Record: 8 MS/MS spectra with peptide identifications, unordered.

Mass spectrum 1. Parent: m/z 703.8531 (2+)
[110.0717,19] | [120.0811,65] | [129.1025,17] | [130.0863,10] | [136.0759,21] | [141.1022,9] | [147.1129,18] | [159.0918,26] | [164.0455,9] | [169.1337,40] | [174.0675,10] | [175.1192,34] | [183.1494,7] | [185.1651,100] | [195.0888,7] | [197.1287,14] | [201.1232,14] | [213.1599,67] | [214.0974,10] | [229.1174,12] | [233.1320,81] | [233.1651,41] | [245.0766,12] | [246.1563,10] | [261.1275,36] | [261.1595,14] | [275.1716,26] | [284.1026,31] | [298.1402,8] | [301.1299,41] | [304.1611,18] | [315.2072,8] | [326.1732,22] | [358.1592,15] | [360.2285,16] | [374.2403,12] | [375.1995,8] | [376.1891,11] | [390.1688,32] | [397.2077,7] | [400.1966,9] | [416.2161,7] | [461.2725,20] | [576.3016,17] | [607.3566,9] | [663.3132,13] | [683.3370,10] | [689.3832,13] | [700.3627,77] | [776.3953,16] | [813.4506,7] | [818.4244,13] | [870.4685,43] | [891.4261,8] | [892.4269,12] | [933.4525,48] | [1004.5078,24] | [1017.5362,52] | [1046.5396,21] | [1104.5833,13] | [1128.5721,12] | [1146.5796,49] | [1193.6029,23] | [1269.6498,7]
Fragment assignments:
mz,ion
175.1192,y1
304.1611,y2
700.3627,y6
813.4506,y7
870.4685,y8
1017.5362,y9
1146.5796,y10
261.1275,b2
390.1688,b3
683.3370,y6-NH3
1128.5721,y10-H2O
197.1287,b2-CH4SO
326.1732,b3-CH4SO
233.1320,a2
397.2077,internal-PGLE
120.0811,imm(F)
Peptide call: M[Oxidation]IEFGLPGLEER - 99%

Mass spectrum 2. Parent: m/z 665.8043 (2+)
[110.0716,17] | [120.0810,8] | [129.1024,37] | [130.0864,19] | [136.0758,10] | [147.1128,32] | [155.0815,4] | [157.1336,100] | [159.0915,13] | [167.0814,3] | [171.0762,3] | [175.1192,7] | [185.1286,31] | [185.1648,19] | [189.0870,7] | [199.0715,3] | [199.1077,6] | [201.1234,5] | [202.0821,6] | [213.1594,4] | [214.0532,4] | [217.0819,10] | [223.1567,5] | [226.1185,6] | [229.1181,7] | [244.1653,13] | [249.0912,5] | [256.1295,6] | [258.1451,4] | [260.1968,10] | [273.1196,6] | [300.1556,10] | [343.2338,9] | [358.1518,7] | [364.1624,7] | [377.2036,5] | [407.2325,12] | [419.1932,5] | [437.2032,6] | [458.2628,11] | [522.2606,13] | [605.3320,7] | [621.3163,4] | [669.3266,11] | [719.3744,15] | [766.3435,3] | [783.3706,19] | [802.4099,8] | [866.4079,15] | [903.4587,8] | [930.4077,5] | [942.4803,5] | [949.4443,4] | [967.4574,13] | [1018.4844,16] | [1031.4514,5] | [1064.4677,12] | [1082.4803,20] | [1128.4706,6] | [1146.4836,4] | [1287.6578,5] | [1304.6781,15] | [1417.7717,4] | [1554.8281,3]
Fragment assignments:
mz,ion
147.1128,y1
260.1968,y2
407.2325,y3
522.2606,y4
669.3266,y5
783.3706,y6
930.4077,y7
1031.4514,y8
1146.4836,y9
185.1286,b2
300.1556,b3
129.1024,y1-H2O
130.0864,y1-NH3
343.2338,y3-CH4SO
458.2628,y4-CH4SO
605.3320,y5-CH4SO
719.3744,y6-CH4SO
766.3435,y6-NH3
866.4079,y7-CH4SO
967.4574,y8-CH4SO
1082.4803,y9-CH4SO
1128.4706,y9-H2O
157.1336,a2
189.0870,internal-DT-CO
199.0715,internal-DT-H2O
201.1234,internal-LD-CO
217.0819,internal-DT
229.1181,internal-LD
249.0912,internal-TM[Oxidation]
120.0810,imm(F)
Peptide call: ALDTM[Oxidation]NFDM[Oxidation]IK - 99%

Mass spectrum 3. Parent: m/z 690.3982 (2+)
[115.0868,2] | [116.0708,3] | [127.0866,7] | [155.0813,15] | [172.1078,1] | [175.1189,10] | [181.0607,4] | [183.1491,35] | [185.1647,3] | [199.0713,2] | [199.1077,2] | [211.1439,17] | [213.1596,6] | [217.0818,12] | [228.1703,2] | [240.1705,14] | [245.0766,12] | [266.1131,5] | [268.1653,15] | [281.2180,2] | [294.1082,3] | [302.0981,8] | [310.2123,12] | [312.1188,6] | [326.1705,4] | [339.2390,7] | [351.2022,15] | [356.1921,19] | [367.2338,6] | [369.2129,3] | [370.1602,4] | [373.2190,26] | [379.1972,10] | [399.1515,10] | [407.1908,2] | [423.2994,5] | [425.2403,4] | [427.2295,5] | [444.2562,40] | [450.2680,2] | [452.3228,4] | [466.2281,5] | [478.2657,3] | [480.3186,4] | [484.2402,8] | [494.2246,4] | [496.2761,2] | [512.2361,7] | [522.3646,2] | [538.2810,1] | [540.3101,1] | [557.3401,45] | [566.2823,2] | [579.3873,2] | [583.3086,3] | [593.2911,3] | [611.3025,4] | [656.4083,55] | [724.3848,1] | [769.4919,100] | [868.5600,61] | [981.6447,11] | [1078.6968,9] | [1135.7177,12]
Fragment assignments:
mz,ion
175.1189,y1
373.2190,y3
444.2562,y4
557.3401,y5
656.4083,y6
769.4919,y7
868.5600,y8
981.6447,y9
1078.6968,y10
1135.7177,y11
245.0766,b2
302.0981,b3
399.1515,b4
512.2361,b5
611.3025,b6
724.3848,b7
356.1921,y3-NH3
427.2295,y4-NH3
540.3101,y5-NH3
494.2246,b5-H2O
593.2911,b6-H2O
217.0818,a2
484.2402,a5
583.3086,a6
127.0866,internal-GP-CO
155.0813,internal-GP
183.1491,internal-PI-CO
185.1647,internal-IV-CO
199.1077,internal-PT
211.1439,internal-PI
213.1596,internal-IV
268.1653,internal-GPI
310.2123,internal-PIV
367.2338,internal-GPIV
423.2994,internal-PIVL
522.3646,internal-PIVLV
Peptide call: DEGPIVLVLAPTR - 99%

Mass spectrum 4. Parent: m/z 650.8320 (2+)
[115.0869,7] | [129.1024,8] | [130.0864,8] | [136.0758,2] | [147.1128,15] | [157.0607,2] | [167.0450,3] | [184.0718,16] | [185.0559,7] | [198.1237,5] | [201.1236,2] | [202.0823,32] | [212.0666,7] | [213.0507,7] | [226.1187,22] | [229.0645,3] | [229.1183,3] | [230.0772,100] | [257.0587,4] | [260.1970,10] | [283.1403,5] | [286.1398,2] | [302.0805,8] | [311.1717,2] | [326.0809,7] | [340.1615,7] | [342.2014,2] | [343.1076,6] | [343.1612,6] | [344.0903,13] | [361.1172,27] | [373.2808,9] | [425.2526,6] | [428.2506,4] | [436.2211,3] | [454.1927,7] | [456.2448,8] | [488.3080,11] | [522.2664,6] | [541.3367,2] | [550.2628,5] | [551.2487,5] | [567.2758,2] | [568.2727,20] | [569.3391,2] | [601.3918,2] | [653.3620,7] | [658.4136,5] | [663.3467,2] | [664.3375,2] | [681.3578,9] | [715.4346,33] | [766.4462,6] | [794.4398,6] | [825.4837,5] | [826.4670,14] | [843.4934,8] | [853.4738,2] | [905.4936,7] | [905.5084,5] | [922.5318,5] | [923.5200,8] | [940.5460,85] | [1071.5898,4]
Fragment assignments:
mz,ion
147.1128,y1
260.1970,y2
373.2808,y3
488.3080,y4
601.3918,y5
658.4136,y6
715.4346,y7
843.4934,y8
940.5460,y9
1071.5898,y10
230.0772,b2
361.1172,b3
129.1024,y1-H2O
130.0864,y1-NH3
825.4837,y8-H2O
826.4670,y8-NH3
922.5318,y9-H2O
923.5200,y9-NH3
212.0666,b2-H2O
213.0507,b2-NH3
343.1076,b3-H2O
344.0903,b3-NH3
202.0823,a2
198.1237,internal-PQ-CO
201.1236,internal-ID-CO
226.1187,internal-PQ
229.1183,internal-ID
283.1403,internal-PQG
286.1398,internal-GID
340.1615,internal-PQGG
342.2014,internal-IDL
343.1612,internal-GGID
568.2727,internal-PQGGID
Peptide call: NDMPQGGIDLLK - 99%

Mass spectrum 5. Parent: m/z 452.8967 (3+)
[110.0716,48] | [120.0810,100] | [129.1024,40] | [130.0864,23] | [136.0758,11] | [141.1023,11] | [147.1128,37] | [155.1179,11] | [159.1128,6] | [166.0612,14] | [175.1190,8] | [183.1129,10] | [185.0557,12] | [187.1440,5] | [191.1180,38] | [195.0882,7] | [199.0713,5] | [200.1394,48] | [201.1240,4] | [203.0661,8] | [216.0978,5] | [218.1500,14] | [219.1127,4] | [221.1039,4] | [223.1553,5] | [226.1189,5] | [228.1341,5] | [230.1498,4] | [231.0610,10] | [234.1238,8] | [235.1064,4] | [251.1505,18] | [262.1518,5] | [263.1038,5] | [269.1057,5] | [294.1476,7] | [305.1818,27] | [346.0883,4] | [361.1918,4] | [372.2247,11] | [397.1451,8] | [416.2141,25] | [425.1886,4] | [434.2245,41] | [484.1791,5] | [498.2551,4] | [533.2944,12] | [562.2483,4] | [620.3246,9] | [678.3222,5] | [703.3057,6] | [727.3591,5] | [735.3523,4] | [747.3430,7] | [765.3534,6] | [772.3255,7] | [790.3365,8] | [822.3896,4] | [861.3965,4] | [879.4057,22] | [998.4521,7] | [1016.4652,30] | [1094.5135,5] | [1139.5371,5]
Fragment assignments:
mz,ion
147.1128,y1
218.1500,y2
305.1818,y3
434.2245,y4
533.2944,y5
620.3246,y6
735.3523,y7
822.3896,y8
879.4057,y9
1016.4652,y10
228.1341,b2
1139.5371,b11
129.1024,y1-H2O
130.0864,y1-NH3
201.1240,y2-NH3
416.2141,y4-H2O
861.3965,y9-H2O
998.4521,y10-H2O
200.1394,a2
185.0557,internal-SD-H2O
195.0882,internal-HG
203.0661,internal-SD
223.1553,internal-IH-CO
251.1505,internal-IH
397.1451,internal-HGSD
110.0716,imm(H)
Peptide call: NIIHGSDSVESAK - 99%

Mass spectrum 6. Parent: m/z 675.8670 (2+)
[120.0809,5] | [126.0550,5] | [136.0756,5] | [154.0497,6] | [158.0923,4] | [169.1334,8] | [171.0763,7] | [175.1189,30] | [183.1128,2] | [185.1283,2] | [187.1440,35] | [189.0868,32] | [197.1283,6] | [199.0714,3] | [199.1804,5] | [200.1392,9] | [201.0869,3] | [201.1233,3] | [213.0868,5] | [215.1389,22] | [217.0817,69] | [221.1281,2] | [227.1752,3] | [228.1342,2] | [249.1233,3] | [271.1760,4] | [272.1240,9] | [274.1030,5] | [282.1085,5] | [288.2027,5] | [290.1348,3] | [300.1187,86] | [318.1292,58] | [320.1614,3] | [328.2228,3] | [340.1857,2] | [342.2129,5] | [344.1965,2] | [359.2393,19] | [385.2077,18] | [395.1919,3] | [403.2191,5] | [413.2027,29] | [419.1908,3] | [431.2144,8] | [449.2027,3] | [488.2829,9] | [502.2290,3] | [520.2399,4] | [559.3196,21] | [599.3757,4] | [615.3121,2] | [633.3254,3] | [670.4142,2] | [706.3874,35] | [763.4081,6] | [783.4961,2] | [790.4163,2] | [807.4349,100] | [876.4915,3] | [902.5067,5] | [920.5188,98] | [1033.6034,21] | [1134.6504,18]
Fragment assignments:
mz,ion
175.1189,y1
288.2027,y2
359.2393,y3
488.2829,y4
559.3196,y5
706.3874,y6
807.4349,y7
920.5188,y8
1033.6034,y9
1134.6504,y10
217.0817,b2
318.1292,b3
431.2144,b4
158.0923,y1-NH3
271.1760,y2-NH3
342.2129,y3-NH3
790.4163,y7-NH3
902.5067,y8-H2O
199.0714,b2-H2O
300.1187,b3-H2O
413.2027,b4-H2O
189.0868,a2
290.1348,a3
403.2191,a4
185.1283,internal-AI
187.1440,internal-TI-CO
197.1283,internal-TI-H2O
199.1804,internal-II-CO
201.0869,internal-AE
215.1389,internal-TI
221.1281,internal-TF-CO
227.1752,internal-II
249.1233,internal-TF
272.1240,internal-AEA
320.1614,internal-TFA
328.2228,internal-TII
385.2077,internal-AEAI
419.1908,internal-FAEA
449.2027,internal-TFAE
120.0809,imm(F)
Peptide call: SETIITFAEAIR - 99%

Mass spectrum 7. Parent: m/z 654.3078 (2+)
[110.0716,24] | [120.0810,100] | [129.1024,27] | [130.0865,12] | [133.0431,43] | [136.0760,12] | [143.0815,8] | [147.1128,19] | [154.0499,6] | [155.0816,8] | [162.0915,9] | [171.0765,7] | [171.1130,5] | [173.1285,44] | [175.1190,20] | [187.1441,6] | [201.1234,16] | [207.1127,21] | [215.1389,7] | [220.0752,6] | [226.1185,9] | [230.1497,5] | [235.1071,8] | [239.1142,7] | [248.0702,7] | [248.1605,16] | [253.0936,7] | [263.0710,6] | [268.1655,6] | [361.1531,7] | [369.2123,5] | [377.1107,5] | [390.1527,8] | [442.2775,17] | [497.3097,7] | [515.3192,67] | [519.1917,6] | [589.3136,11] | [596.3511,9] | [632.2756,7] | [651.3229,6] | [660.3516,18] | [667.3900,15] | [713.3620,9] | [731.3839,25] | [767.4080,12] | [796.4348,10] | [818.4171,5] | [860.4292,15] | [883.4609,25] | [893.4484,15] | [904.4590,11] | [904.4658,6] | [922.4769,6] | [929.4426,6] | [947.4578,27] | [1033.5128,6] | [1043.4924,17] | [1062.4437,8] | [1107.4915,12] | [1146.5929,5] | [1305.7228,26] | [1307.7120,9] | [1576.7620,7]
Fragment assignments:
mz,ion
175.1190,y1
442.2775,y4
589.3136,y5
660.3516,y6
731.3839,y7
860.4292,y8
947.4578,y9
1107.4915,y10
201.1234,b2
361.1531,b3
596.3511,y6-CH4SO
667.3900,y7-CH4SO
796.4348,y8-CH4SO
883.4609,y9-CH4SO
929.4426,y9-H2O
1043.4924,y10-CH4SO
173.1285,a2
268.1655,internal-GPI
377.1107,internal-C[Carbamidomethyl]SE
133.0431,imm(C(cam))
Peptide call: SLC[Carbamidomethyl]SEAAM[Oxidation]GPIR - 99%

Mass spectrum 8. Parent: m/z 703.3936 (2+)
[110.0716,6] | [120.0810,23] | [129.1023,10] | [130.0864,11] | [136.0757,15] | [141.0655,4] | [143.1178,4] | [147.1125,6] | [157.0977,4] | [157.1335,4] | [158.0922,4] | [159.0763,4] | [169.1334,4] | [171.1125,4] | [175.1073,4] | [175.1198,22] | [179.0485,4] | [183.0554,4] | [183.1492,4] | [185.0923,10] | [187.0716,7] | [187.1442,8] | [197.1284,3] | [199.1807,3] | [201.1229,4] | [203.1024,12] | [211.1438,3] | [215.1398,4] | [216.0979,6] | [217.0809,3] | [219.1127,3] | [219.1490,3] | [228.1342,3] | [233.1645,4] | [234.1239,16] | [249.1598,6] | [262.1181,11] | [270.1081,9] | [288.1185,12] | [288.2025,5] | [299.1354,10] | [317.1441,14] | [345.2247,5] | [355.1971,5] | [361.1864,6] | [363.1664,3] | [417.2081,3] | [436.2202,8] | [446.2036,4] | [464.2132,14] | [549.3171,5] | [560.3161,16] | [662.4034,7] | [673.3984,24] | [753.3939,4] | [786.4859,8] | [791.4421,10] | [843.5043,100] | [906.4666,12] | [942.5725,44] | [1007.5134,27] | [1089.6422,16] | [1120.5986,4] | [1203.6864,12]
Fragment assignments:
mz,ion
175.1198,y1
288.2025,y2
345.2247,y3
560.3161,y5
673.3984,y6
786.4859,y7
843.5043,y8
942.5725,y9
1089.6422,y10
1203.6864,y11
203.1024,b2
317.1441,b3
464.2132,b4
158.0922,y1-NH3
185.0923,b2-H2O
299.1354,b3-H2O
446.2036,b4-H2O
175.1073,a2
436.2202,a4
129.1023,internal-VG-CO
143.1178,internal-GI-CO
157.0977,internal-VG
171.1125,internal-GI
201.1229,internal-LS
216.0979,internal-TN
234.1239,internal-NF-CO
262.1181,internal-NF
361.1864,internal-NFV
363.1664,internal-TNF
120.0810,imm(F)
Peptide call: TTNFVGILSQGLR - 99%

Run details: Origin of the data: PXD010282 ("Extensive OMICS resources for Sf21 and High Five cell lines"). Species listed for the study: Spodoptera frugiperda and Trichoplusia ni. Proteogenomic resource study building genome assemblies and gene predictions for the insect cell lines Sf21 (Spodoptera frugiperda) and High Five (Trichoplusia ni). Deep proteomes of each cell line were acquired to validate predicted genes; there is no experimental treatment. Digestion protease: trypsin. Note that fragments of known charge are reported as if singly charged.